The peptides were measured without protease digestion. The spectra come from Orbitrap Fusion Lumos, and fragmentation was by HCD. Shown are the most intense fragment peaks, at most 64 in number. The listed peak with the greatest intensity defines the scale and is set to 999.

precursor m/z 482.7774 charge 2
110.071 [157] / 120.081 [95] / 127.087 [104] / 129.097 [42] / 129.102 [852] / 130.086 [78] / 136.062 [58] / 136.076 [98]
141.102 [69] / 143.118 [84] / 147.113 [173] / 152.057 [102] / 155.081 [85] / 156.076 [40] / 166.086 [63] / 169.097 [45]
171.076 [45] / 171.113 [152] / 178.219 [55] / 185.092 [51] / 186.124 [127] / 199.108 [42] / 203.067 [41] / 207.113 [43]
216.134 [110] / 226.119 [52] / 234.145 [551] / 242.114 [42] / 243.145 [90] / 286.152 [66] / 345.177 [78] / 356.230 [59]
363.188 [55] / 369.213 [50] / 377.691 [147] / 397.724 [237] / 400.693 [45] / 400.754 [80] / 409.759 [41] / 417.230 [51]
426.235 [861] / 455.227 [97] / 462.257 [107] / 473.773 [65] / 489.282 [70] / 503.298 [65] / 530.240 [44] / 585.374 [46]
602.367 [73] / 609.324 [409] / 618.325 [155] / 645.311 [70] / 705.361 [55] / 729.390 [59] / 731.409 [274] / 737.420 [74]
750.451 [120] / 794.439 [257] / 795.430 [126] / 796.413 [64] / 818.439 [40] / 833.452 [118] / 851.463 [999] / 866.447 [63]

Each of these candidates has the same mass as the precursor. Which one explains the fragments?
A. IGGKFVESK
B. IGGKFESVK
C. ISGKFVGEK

A
Per candidate, the matched b and y ions number 17 for A, 13 for B and 4 for C.

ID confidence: 99%
Peak annotations:
| m/z | ion |
|---|---|
| 120.081 | Imm-F |
| 129.102 | y1-H2O |
| 130.086 | y1-NH3 |
| 143.118 | a2 |
| 147.113 | y1 |
| 171.113 | b2 |
| 186.124 | internal-GK |
| 216.134 | y2-H2O |
| 234.145 | y2 |
| 243.145 | b5-H2O++ |
| 345.177 | y3-H2O |
| 356.230 | b4 |
| 363.188 | y3 |
| 369.213 | y6++ |
| 397.724 | y7++ |
| 417.230 | y8-H2O++ |
| 426.235 | y8++ |
| 462.257 | y4 |
| 473.773 | precursor-H2O++ |
| 503.298 | b5 |
| 602.367 | b6 |
| 609.324 | y5 |
| 731.409 | b7 |
| 737.420 | y6 |
| 794.439 | y7 |
| 818.439 | b8 |
| 833.452 | y8-H2O |
| 851.463 | y8 |